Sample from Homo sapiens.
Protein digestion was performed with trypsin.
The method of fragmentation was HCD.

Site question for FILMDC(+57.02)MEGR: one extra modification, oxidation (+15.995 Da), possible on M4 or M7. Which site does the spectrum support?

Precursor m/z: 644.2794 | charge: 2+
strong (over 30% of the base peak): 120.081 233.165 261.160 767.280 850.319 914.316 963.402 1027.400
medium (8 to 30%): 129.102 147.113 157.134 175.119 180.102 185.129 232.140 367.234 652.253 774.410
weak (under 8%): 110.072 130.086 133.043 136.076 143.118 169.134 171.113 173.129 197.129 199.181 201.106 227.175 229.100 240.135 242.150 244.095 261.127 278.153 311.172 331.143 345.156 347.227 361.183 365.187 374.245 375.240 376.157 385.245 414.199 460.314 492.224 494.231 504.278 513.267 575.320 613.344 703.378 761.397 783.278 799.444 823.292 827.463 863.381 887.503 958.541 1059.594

It sits on M4: FILM(+15.99)DC(+57.02)MEGR. Agreement with y4 at 492.224, y5 at 652.253 and y6 at 767.280 is found for M4 but not for M7.

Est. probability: 0.99
Peak assignments: y1 at 175.119, y2 at 232.140, y3 at 361.183, y4 at 492.224, y5 at 652.253, y6 at 767.280, y7 at 914.316, y8 at 1027.400, b2 at 261.160, b3 at 374.245, y7-CH4SO at 850.319, y8-CH4SO at 963.402, b7-CH4SO at 863.381, a2 at 233.165, IL-CO internal at 199.181, IL internal at 227.175, LM(+15.99) internal at 261.127, immonium F at 120.081, immonium C(cam) at 133.043